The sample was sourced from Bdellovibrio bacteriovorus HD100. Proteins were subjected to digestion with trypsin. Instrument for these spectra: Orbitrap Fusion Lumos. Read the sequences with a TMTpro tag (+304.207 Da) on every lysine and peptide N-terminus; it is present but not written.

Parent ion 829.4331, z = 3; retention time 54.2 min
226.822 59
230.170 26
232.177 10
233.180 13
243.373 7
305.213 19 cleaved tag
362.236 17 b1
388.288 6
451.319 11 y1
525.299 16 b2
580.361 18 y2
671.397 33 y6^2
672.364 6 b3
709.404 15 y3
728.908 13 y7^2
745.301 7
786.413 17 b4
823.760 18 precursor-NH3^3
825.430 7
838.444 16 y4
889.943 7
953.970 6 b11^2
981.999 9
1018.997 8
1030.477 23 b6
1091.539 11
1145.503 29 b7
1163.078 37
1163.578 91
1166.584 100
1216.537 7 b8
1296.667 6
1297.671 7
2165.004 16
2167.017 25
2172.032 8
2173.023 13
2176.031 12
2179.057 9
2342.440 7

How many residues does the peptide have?
It has 13 residues.

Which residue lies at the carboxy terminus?
The residue is lysine (K).

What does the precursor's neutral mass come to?
Neutral mass = 3 × (m/z − 1.00728) = 2485.277 Da.

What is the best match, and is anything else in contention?
GYFNEDDAKEEEK - 99%

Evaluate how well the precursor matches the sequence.
The mass error is -0.8 ppm, as the calculated m/z is 829.4338.

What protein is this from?
Putative aminopeptidase (Bd0755, Q6MPT6), residues 120 to 132.

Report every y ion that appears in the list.
y1, y2, y3, y4, y6 and y7.